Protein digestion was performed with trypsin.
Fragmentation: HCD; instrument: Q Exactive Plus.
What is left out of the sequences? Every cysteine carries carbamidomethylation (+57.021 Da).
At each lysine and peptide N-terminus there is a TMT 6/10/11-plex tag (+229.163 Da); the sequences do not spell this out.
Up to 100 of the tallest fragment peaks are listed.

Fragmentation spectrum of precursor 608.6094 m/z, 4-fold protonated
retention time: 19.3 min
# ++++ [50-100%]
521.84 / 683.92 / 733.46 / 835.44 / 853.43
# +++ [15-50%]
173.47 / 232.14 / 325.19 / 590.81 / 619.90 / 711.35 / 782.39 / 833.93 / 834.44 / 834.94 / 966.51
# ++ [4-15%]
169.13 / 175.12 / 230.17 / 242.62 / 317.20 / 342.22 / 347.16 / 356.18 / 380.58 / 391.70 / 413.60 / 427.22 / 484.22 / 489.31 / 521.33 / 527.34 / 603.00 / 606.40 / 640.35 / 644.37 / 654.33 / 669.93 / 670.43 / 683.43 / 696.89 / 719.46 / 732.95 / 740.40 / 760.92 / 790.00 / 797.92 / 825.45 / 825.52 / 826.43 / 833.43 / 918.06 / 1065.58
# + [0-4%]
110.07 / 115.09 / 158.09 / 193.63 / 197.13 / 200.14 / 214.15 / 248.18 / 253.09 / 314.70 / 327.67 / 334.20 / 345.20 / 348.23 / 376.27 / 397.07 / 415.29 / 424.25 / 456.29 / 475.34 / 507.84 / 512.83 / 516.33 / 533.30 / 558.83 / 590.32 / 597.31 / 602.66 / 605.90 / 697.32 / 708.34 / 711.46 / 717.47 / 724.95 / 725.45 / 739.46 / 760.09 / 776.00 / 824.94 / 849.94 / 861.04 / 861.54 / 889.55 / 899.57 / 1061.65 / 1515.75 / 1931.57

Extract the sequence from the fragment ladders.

Precursor (4+) at m/z 608.6094: neutral mass 2430.408 Da.

y series, C-terminal end first, starting from the mass of water plus a proton (19.018):
y1 175.12: +156.10 = R
y2 232.14: +57.02 = G
y3 347.16: +115.02 = tentatively D
y4 484.22: +137.06 = H
y5 597.31: +113.09 = L/I
y6 654.33: +57.02 = G
y7 711.35: +57.02 = G
y8 782.39: +71.04 = A
y9 853.43: +71.04 = A
y10 966.51: +113.08 = L/I
y11 1065.58: +99.07 = V
From the last y ion to the whole peptide (MH+): 1365.84 = an unresolved gap

From a start of one proton (1.007), the b ions read from the N-terminal end:
b1 317.20: +316.19 = S with the terminal +229.16
b3 527.34: +210.14 = a gap that could be L/I + P

From b 527.34, y 1065.58 and the neutral mass: 839.50 = an unresolved gap

Partial sequence: S(210.14 Da)(839.50 Da)VLAAGGLH(115.02 Da)GR. Mass does not tell L from I, so L stands for either.

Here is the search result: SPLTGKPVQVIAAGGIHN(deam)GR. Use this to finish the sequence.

- PL: calculated 210.137, observed 210.14
- TGK(tmt)PVQ: calculated 839.507, observed 839.50
- N(deam): calculated 115.027, observed 115.02
Its calculated mass is 2430.411 Da, and the precursor gives 2430.408.

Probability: 0.99
Interpreted peaks:
175.12: y1 +R
232.14: y2 +G
347.16: y3 +N(deam)
484.22: y4 +H
242.62: y4++
597.31: y5 +I
654.33: y6 +G
327.67: y6++
711.35: y7 +G
356.18: y7++
782.39: y8 +A
391.70: y8++
853.43: y9 +A
427.22: y9++
966.51: y10 +I
1065.58: y11 +V
533.30: y11++
317.20: b1 +S
527.34: b3 +PL
521.84: b6++ +TGK
619.90: b8++ +PV
683.92: b9++ +Q
733.46: b10++ +V
790.00: b11++ +I
825.52: b12++ +A
861.04: b13++ +A
889.55: b14++ +G
918.06: b15++ +G
158.09: y1-NH3
512.83: b6-H2O++
724.95: b10-NH3++
169.13: int(PV-CO)
197.13: int(PV)
253.09: int(HN(deam))
325.19: int(PVQ)
415.29: int(GK)
424.25: int(PVQV)
516.33: int(TGK)
110.07: Imm-H
230.17: intact tag
725.45: b10-NH3++ isotope
861.54: b13++ isotope